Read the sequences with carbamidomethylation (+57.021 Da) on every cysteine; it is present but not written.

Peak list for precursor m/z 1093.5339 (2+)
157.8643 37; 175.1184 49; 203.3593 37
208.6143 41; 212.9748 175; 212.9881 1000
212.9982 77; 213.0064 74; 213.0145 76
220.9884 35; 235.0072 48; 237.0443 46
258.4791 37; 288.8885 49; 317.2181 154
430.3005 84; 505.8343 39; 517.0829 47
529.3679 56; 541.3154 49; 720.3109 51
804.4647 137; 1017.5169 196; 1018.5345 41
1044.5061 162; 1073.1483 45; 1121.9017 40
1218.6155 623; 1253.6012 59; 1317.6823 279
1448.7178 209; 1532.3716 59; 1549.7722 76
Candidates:
  LTGSYNTMVGNNEGSMVLGLK at M+1 (fairly high)
Theoretical neutral mass: 2184.0555 Da | From protein: Sorting and assembly machinery component 50 homolog (SAMM50, Q9Y512) | Protein positions: 128-148 | Protein's organism: Homo sapiens | Measured neutral mass: 2185.053 Da (M+1 peak) | Order not shown by the fragments: L1-N6, G10-E13, G14-M16, G19-K21
Identified fragments: 317.2181: y3 | 430.3005: y4 | 529.3679: y5 | 804.4647: y8 | 1218.6155: y12 | 1317.6823: y13 | 1448.7178: y14 | 1549.7722: y15

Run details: Organism: Homo sapiens. The sample: strain: primary adipose-derived stem cells; medium: StemPro E8 serum- and albumin-free medium; time: 24 h preconditioning; method: nanoUPLC C18 reversed phase, Q Exactive Plus, positive mode, label-free. Peptides were generated by digestion with trypsin. Fragmentation mode: HCD.